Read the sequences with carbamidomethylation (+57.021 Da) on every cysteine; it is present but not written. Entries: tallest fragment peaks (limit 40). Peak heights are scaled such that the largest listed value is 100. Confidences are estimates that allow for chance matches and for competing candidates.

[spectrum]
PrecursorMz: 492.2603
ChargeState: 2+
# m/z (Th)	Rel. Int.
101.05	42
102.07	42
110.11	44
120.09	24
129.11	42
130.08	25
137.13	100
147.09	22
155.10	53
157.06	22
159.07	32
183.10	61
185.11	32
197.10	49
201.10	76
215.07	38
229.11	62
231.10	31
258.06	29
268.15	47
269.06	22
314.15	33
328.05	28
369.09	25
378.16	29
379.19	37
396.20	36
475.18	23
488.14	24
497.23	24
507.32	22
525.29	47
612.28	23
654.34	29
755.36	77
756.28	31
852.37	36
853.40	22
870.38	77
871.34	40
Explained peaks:
* 137.13 = y1-H2O
* 870.38 = y7
* 755.36 = y6
* 201.10 = a2
* 229.11 = b2
* 155.10 = y1
* 525.29 = y4
* 268.15 = y2
* 871.34 = y7 iso1
* 396.20 = y3
* 756.28 = y6 iso1
* 378.16 = y6++ or y3-H2O
* 654.34 = y5
* 507.32 = y4-H2O
What it could be:
1. LDTEEQLK[Label:13C(6)15N(2)] 99%
Modifications: a heavy SILAC label on K8 | Molecular formula: C35[13C]6H70N8[15N]2O17 | Monoisotopic mass: 982.5062 Da | Precursor mass error: -0.2 ppm | Share of listed intensity explained: 47% | Organism: Homo sapiens | Observed mass: 982.506 Da | Residues the ladder does not order: none

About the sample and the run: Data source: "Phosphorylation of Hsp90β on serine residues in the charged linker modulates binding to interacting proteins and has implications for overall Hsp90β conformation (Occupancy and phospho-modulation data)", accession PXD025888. The sample was prepared from Homo sapiens. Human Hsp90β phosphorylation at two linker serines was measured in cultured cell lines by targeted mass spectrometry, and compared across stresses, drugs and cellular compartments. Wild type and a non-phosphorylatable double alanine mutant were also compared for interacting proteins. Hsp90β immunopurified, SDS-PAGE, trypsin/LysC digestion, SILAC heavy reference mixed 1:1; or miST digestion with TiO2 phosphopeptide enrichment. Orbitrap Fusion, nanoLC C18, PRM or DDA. The spectra were recorded on Orbitrap Fusion. Fragment m/z values are accurate only to about 0.5.